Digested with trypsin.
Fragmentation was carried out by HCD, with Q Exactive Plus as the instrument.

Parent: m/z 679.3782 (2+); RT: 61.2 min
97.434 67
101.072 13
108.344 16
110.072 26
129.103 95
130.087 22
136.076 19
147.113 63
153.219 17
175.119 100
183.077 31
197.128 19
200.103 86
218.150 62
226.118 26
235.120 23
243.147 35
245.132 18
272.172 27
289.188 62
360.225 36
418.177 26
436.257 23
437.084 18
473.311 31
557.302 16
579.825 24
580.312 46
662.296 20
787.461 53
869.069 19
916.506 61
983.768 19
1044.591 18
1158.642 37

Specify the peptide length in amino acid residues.
Its length is 13 residues.

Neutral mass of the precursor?
Neutral mass: 1356.742 Da; formula: (m/z − 1.00728) × 2.

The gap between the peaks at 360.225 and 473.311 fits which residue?
The two peaks differ by 113.086; this matches leucine or isoleucine (L/I), residue mass 113.084.

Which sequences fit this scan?
AQNKETNVLAAAK (prob. 99%)

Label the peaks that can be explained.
{"y1": 147.113, "y2": 218.150, "y3": 289.188, "y4": 360.225, "y5": 473.311, "y8": 787.461, "y9": 916.506, "y10": 1044.591, "y11": 1158.642, "y11(2+)": 579.825, "b2": 200.103, "y1-H2O": 129.103, "y1-NH3": 130.087, "b2-NH3": 183.077, "NK internal": 243.147, "Imm-Q": 101.072}

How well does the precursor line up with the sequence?
The calculated m/z is 679.3753, so the error is +4.2 ppm.

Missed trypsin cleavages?
n = 1; after K4.

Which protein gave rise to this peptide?
STE20-like serine/threonine-protein kinase (Slk, O54988), residues 51 to 63.

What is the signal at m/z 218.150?
The ion observed at m/z 218.150 is y2. It represents the last 2 residues (AK), charge 1+.